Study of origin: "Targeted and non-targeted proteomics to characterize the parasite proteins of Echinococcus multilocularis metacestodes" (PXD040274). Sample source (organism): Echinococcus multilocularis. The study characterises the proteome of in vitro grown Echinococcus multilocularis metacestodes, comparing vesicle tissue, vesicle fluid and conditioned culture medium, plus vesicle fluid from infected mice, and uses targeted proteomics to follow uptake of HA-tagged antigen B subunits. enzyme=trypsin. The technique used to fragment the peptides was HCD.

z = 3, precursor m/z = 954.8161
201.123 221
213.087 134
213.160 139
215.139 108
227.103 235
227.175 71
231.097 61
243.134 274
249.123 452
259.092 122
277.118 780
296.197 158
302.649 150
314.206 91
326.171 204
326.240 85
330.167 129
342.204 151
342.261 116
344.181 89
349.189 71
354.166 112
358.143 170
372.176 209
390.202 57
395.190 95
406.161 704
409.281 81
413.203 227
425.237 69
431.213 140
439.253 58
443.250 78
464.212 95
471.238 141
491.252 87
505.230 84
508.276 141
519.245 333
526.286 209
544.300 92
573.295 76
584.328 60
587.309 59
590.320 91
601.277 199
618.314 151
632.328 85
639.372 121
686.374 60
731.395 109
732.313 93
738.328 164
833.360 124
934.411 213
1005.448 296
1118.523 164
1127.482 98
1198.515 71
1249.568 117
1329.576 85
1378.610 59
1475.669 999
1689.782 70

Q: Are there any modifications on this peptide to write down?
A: No, none.

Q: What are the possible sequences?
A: FEELVLLSLETLPEMLATTMHDAMK (99%)

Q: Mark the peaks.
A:
- 201.123: int(LS)
- 213.087: int(ET-H2O)
- 213.160: int(LV)
- 215.139: int(TL)
- 227.103: int(PE)
- 227.175: int(LL)
- 231.097: int(ET)
- 243.134: int(EL)
- 249.123: a2
- 259.092: int(EE)
- 277.118: b2
- 296.197: int(LLS-H2O)
- 314.206: int(LLS)
- 326.171: int(LET-H2O)
- 326.240: int(LVL)
- 330.167: int(SLE)
- 342.204: int(ELV)
- 344.181: int(LET)
- 349.189: y3
- 354.166: int(EEL-H2O)
- 358.143: y6-NH3++
- 372.176: int(EEL)
- 406.161: b3
- 431.213: int(SLET)
- 443.250: int(LSLE)
- 464.212: y4
- 491.252: a4
- 519.245: b4
- 590.320: a5
- 601.277: y5
- 618.314: b5
- 731.395: b6
- 732.313: y6
- 738.328: y13++
- 833.360: y7
- 934.411: y8
- 1005.448: y9
- 1118.523: y10
- 1249.568: y11
- 1378.610: y12
- 1475.669: y13
- 1689.782: y15

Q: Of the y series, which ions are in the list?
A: y3, y4, y5, y6, y7, y8, y9, y10, y11, y12, y13 and y15.

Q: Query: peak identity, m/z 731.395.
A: It is b6 at m/z 731.395: the first 6 residues (FEELVL), charge 1+.

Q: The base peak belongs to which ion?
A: m/z 1475.669 is due to y13, that is, the last 13 residues (PEMLATTMHDAMK), charge 1+.

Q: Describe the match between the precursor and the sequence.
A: The calculated m/z comes out at 954.8161, for an error of 0.0 ppm.